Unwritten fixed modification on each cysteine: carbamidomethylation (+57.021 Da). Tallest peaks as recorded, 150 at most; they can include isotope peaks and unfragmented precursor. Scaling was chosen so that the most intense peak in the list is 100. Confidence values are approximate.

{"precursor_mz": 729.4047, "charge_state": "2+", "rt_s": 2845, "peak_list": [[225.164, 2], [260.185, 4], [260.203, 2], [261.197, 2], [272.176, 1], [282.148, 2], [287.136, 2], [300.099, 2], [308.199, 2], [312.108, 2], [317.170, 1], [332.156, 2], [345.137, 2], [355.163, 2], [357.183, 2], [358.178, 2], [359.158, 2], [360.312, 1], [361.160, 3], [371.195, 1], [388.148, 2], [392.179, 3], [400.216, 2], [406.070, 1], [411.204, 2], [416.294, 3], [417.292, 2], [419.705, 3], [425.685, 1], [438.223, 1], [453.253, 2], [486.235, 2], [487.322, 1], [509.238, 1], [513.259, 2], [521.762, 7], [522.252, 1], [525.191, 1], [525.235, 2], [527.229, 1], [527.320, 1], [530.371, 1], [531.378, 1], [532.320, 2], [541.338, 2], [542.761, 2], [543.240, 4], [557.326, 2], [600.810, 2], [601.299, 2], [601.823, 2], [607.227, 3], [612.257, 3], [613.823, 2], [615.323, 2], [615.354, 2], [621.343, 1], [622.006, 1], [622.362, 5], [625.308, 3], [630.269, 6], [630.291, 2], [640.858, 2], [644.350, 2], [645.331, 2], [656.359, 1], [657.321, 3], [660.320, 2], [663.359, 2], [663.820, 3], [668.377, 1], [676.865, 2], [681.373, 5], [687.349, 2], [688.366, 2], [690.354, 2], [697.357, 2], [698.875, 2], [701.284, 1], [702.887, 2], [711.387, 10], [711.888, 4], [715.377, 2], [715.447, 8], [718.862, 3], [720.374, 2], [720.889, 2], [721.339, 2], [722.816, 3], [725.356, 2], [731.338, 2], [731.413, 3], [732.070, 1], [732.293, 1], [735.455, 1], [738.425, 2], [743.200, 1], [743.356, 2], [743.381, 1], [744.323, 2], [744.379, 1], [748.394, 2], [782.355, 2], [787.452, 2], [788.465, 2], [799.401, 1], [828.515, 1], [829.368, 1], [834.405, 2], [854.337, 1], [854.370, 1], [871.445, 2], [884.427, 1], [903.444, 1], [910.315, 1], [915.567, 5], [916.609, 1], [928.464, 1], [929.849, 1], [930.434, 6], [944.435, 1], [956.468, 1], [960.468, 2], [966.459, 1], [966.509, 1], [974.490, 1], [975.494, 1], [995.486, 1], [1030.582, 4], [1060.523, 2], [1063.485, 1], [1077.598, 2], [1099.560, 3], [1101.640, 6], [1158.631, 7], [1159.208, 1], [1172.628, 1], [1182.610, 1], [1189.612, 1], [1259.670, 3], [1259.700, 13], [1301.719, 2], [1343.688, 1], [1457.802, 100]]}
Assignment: PTTGADSIWIGVLK
Assignment confidence: almost certain
Formula: C67H108N16O20
Precursor mass error: +1.6 ppm
Share of listed intensity explained: 43%
Species: Caulobacter vibrioides
Precursor neutral mass: 1456.795 Da
Assignments: y4 at 416.294; y6 at 715.447; y8 at 915.567; y9 at 1030.582; y10 at 1101.640; y11 at 1158.631; y12 at 1259.700; b4 at 357.183; b6 at 543.240; b7 at 630.269; b8 at 743.356; b11 at 1099.560; y12-H2O 2+ at 621.343; b3-H2O at 282.148; b6-H2O at 525.235; b7-H2O at 612.257; b8-H2O at 725.356; precursor-NH3 2+ at 720.889; precursor at 1457.802

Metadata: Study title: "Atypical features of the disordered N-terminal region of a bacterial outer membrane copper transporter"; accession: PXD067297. The sample was obtained from Caulobacter vibrioides NA1000. Recorded for this sample: strain: NA1000; medium: PYE. The peptides come from proteins digested with trypsin. Acquisition was done on timsTOF Pro.